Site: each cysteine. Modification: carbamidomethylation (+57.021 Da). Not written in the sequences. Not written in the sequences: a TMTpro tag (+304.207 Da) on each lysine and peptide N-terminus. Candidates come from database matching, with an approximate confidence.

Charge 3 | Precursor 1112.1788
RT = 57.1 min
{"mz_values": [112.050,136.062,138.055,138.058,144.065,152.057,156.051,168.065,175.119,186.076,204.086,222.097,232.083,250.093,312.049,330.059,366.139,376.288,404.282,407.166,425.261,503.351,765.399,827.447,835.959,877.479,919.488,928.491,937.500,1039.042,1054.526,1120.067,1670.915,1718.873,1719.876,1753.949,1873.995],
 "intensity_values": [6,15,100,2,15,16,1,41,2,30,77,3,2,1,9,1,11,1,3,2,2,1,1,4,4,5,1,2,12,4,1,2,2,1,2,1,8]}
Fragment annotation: {"175.12": "y1 +R", "425.26": "y3 +HL", "765.40": "y7", "1054.53": "y10 +STT", "404.28": "b1 +V", "503.35": "b2 +V", "376.29": "a1", "138.06": "oxonium HexNAc fragment", "144.07": "oxonium HexNAc fragment", "168.07": "oxonium HexNAc-2H2O", "186.08": "oxonium HexNAc-H2O", "204.09": "oxonium HexNAc", "366.14": "oxonium HexHexNAc", "835.96": "Y0^2", "937.50": "Y1^2", "1039.04": "Y2^2", "1120.07": "Y3^2", "1670.92": "Y0", "1874.00": "Y1"}
Putative IDs: {"VVN(+1663.61)STTGPGEHLR": 0.90}
PTMs: an N-glycan of composition HexNAc5Hex4 on N3
Chemical formula: C129[13C]7H225N25[15N]2O68
Error: -0.2 ppm
Intensity explained: 81%
Bonds covered: 6 of 12
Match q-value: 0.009
Source protein: Thrombospondin-1 (THBS1, P07996)
Neutral mass: 3333.515 Da
Stretches of unproven order: S4-T6, G7-E10, H11-L12

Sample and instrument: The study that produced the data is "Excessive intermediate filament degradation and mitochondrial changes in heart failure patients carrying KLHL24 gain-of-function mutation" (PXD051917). Taxon: Homo sapiens. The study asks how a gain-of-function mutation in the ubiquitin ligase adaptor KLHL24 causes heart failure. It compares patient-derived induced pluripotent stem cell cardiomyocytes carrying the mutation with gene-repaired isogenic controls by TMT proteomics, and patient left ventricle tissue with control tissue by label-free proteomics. The protease used was trypsin. Spectra from Orbitrap Exploris 480, fragmentation method HCD.